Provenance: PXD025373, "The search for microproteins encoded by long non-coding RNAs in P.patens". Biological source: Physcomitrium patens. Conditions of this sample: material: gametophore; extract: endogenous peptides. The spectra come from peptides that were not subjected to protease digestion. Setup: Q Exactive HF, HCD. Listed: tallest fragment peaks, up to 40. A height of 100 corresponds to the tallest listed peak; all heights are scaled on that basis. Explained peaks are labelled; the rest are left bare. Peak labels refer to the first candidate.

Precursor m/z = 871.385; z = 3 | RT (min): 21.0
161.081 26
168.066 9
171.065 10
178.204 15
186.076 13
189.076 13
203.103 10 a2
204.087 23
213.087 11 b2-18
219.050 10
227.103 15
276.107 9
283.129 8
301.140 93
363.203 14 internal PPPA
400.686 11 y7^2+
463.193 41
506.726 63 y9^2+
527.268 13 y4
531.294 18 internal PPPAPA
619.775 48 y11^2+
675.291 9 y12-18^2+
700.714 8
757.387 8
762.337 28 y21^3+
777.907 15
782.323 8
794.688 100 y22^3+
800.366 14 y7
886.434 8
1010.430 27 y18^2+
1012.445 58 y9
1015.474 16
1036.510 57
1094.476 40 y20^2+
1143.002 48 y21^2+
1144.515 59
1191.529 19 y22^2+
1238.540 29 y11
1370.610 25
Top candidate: ETPPPAPAPEEEEPEPDTGDSRQH
Chance of being right: 90%
Could also be: n/a
Modifications: none; Elemental formula: C109H162N30O45; Monoisotopic mass: 2611.1310 Da; Explained intensity: 53%; Backbone bonds with an ion: 8 of 23; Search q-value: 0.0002; From protein: Tr-type G domain-containing protein (LOC112278346, A0A2K1IAA5); Location: 119-142; Species: Physcomitrium patens; Neutral mass: 2611.133 Da